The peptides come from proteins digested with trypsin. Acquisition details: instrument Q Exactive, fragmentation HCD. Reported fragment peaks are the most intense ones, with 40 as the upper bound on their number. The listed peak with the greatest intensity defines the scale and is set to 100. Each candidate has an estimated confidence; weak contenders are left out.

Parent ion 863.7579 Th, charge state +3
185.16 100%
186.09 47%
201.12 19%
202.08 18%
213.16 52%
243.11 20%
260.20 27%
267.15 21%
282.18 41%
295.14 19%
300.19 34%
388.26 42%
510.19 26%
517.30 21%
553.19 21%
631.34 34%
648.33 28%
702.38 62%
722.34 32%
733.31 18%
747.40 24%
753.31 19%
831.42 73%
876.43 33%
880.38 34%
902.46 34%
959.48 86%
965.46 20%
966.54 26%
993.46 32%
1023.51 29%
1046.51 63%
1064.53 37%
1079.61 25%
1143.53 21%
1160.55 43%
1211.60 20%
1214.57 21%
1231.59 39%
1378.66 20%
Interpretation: LVSISC[Trioxidation]ADKVFFANSGAEANEGAIK
Conf.: fair
Competing matches: none found
Peaks accounted for: {"260.20": "y2", "388.26": "y4", "517.30": "y5", "631.34": "y6", "702.38": "y7", "831.42": "y8", "902.46": "y9", "959.48": "y10", "1046.51": "y11", "1160.55": "y12", "1231.59": "y13", "1378.66": "y14", "213.16": "b2", "300.19": "b3", "722.34": "b7", "965.46": "b9", "1064.53": "b10", "1211.60": "b11", "1143.53": "y12-NH3", "1214.57": "y13-NH3", "282.18": "b3-H2O", "185.16": "a2", "186.09": "int(AN)", "201.12": "int(SI)", "202.08": "int(NS)", "267.15": "int(FF-CO)", "295.14": "int(FF)"}